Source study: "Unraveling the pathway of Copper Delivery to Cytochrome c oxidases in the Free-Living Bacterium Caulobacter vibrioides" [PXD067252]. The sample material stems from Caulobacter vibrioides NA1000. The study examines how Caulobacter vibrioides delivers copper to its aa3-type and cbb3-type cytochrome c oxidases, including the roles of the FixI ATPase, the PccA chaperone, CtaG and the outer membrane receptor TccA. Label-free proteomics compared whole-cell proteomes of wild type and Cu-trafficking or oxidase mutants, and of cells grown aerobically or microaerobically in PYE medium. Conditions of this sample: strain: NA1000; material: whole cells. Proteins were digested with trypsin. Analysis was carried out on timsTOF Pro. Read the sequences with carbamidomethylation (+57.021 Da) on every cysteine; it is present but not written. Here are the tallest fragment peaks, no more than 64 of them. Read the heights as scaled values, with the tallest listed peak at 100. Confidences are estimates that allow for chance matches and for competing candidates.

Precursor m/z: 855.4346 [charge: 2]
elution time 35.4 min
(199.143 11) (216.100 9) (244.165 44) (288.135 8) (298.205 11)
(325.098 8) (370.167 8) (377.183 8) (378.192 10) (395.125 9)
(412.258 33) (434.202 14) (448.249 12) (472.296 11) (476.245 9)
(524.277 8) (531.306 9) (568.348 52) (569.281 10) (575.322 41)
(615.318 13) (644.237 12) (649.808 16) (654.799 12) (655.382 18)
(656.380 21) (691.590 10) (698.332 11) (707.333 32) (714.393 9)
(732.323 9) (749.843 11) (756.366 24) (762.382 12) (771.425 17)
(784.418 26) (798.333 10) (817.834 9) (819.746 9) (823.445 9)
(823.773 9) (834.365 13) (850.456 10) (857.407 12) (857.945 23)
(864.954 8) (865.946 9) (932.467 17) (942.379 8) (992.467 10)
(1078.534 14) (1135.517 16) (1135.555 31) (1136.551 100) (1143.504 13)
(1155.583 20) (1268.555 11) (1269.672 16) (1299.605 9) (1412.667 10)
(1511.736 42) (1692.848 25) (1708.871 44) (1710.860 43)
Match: VVVNYGFM(ox)ESPNIPK
Confidence in the match: confident, 99%
Modified residues: oxidation on M8
Monoisotopic mass: 1708.8494 Da
Error: +3.0 ppm
Bonds covered: 9 of 14
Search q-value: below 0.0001
Source protein: Probable potassium transport system protein Kup (kup, B8GXM1)
Protein's organism: Caulobacter vibrioides
Measured neutral mass: 1708.855 Da
Order not fixed by the main ion series: F7-M8, P11-I13, P14-K15
Ion assignments:
y5+: 568.348
y2+: 244.165
y13+: 1511.736
b5+: 575.322
b4+: 412.258
y10+: 1135.555
y7+: 784.418
y13++: 756.366
y6+: 655.382
y11++: 649.808
y9+: 1078.534
VNYG internal: 434.202
b6-NH3+: 615.318
b7-NH3+: 762.382
b2+: 199.143
y12-NH3++: 698.332
y12+: 1412.667
VNY internal: 377.183